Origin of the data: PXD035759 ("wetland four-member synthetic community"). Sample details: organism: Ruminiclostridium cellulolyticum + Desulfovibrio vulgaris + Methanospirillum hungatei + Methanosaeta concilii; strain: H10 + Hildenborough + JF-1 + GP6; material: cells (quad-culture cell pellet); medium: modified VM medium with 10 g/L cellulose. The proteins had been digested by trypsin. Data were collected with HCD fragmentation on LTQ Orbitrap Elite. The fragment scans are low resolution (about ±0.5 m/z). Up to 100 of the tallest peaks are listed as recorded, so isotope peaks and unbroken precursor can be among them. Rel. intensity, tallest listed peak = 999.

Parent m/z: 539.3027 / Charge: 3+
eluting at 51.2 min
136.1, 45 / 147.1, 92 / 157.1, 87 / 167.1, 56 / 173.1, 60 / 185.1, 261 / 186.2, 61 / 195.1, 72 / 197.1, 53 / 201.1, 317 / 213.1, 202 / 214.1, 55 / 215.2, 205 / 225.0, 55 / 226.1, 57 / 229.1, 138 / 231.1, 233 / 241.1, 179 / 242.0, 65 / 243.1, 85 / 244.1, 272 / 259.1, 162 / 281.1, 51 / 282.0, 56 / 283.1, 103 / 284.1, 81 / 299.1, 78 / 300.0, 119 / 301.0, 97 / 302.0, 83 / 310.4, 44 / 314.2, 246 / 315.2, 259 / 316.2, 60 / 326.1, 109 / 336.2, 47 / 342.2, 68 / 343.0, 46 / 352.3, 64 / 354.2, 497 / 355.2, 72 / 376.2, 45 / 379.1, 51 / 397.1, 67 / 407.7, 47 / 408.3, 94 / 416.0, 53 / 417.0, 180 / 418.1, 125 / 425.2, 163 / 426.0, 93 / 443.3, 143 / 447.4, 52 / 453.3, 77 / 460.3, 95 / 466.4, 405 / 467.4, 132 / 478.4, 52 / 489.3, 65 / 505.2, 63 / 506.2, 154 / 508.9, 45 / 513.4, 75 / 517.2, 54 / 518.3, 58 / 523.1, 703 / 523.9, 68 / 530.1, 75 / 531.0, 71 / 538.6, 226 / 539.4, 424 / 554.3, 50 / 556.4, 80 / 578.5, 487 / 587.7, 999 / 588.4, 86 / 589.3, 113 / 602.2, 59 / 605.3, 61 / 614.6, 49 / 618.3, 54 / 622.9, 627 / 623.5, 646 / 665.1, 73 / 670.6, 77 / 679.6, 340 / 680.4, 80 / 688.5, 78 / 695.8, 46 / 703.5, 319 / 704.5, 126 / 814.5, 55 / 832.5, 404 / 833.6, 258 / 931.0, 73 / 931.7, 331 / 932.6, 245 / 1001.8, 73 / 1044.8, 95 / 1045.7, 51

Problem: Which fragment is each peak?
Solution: 587.7 y10++ or b10++, 523.1 y9++, 622.9 y11++, 354.2 b3-H2O, 578.5 b10-H2O++ or y10-H2O++, 466.4 y8++, 832.5 y7, 679.6 y12++, 931.7 y8, 703.5 y6, 244.1 y2, 315.2 y3, 833.6 y7 M+1, 932.6 y8 M+1, 231.1 a2, 417.0 y7++, 241.1 b2-H2O, 425.2 b4-H2O, 259.1 b2, 443.3 b4 or y4, 704.5 y6 M+1, 1044.8 y9, 147.1 y1, 556.4 y5, 355.2 b3-H2O M+1, 226.1 y2-H2O, 1045.7 y9 M+1, 554.3 b5-H2O

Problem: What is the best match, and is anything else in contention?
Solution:
1) EELAEIVEFLKAPK - 0.99